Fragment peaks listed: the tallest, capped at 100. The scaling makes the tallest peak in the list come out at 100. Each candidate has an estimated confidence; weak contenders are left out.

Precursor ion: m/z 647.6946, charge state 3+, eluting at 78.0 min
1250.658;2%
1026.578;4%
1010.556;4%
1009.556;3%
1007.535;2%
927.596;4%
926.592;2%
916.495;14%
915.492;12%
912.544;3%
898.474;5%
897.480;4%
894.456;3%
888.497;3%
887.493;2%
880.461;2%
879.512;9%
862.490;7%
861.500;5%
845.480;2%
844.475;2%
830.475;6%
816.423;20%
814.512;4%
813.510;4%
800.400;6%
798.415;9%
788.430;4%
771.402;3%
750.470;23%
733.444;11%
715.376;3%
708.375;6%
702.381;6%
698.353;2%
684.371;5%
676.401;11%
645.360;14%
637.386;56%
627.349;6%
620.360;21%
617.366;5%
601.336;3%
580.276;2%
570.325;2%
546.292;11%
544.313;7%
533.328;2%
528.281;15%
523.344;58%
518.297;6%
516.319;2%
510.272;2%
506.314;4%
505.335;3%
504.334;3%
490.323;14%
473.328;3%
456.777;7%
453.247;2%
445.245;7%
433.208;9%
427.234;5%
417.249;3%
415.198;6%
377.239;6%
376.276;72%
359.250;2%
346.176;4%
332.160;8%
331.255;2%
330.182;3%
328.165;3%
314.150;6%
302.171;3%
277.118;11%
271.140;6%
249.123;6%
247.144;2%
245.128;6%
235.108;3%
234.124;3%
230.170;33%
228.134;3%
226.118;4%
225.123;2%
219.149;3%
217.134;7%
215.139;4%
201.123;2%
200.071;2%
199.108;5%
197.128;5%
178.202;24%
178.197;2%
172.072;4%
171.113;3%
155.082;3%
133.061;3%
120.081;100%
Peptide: TPFSLVGNVFELNFK[TMT6plex]
Certainty: 99%
Molecular formula: C90[13C]4H142N19[15N]O24 | Calculated monoisotopic mass: 1940.0610 Da | Precursor mass error: +0.5 ppm | Bond coverage: 13 of 14 | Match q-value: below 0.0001 | From protein: Dolichyl-diphosphooligosaccharide--protein glycosyltransferase subunit 2 (Rpn2, Q9DBG6) | Protein positions: 323-337 | Taxon: Mus musculus | Order not fixed by the main ion series: T1-P2
Interpreted peaks:
- imm(F), 120.08
- a2, 171.11
- internal GN, 172.07
- b2, 199.11
- internal SL, 201.12
- internal PF-CO, 217.13
- internal VF-CO, 219.15
- internal LN, 228.13
- tag ion, 230.17
- internal FS, 235.11
- internal PF, 245.13
- internal VF, 247.14
- internal FE-CO, 249.12
- internal VGN, 271.14
- internal FE, 277.12
- internal PFS-H2O, 314.15
- b3-H2O, 328.17
- internal PFS, 332.16
- b3, 346.18
- y1-NH3, 359.25
- y1, 376.28
- b4-H2O, 415.20
- b4, 433.21
- internal PFSL, 445.25
- y2-H2O, 505.34
- y2-NH3, 506.31
- a5, 518.30
- y2, 523.34
- b5-H2O, 528.28
- internal PFSLV, 544.31
- b5, 546.29
- internal PFSLVG, 601.34
- a6, 617.37
- b6-H2O, 627.35
- y3, 637.39
- b6, 645.36
- b7-H2O, 684.37
- b7, 702.38
- y4-NH3, 733.44
- y4, 750.47
- a8, 788.43
- b8-H2O, 798.42
- b8, 816.42
- y5-H2O, 861.50
- y5-NH3, 862.49
- y5, 879.51
- a9, 887.49
- b9-H2O, 897.48
- b9-NH3, 898.47
- b9, 915.49
- b9 isotope, 916.50
- y6-NH3, 1009.56
- y6, 1026.58

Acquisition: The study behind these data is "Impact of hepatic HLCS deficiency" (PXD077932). Source organism: Mus musculus. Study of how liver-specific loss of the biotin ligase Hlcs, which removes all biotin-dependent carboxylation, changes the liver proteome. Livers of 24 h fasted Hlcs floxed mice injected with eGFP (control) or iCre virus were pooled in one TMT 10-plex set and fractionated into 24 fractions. The sample: run type: fraction series; material: liver; genotype: Hlcs floxed; time: 24 h fasted; tmt mix: eGFP-injected control and iCre-injected Hlcs liver knockout; fraction: 12. Digestion protease: trypsin. Acquisition: HCD on Orbitrap Fusion Lumos.